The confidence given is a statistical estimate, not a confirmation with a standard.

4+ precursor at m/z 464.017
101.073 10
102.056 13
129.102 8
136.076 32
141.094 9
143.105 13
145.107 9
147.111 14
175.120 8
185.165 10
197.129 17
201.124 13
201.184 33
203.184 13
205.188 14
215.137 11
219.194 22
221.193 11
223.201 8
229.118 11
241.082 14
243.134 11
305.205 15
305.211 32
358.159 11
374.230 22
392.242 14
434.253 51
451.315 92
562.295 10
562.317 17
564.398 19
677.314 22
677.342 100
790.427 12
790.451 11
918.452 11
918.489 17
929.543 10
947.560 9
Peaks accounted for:
451.315	y1
564.398	y2
434.253	b1
562.317	b2
677.342	b3
790.427	b4
918.489	b5
101.073	Imm-Q
102.056	Imm-E
305.211	intact tag
Sequence: [iTRAQ8plex]-EQDLQLEELK[iTRAQ8plex]
Estimated probability: 0.99
PTMs: an iTRAQ 8-plex tag on the N-terminus and an iTRAQ 8-plex tag on K10
Monoisotopic mass: 1852.0403 Da
Backbone bonds with an ion: 7 of 9
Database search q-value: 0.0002
Protein's organism: Felis catus
Precursor neutral mass: 1852.039 Da
Order not fixed by the main ion series: L6-E8

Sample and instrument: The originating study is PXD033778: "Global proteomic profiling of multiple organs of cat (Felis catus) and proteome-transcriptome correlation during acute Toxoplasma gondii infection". The biological material was derived from Felis catus. Sample details: time: 7 days post-infection. Protease: trypsin. Data were collected on TripleTOF 5600.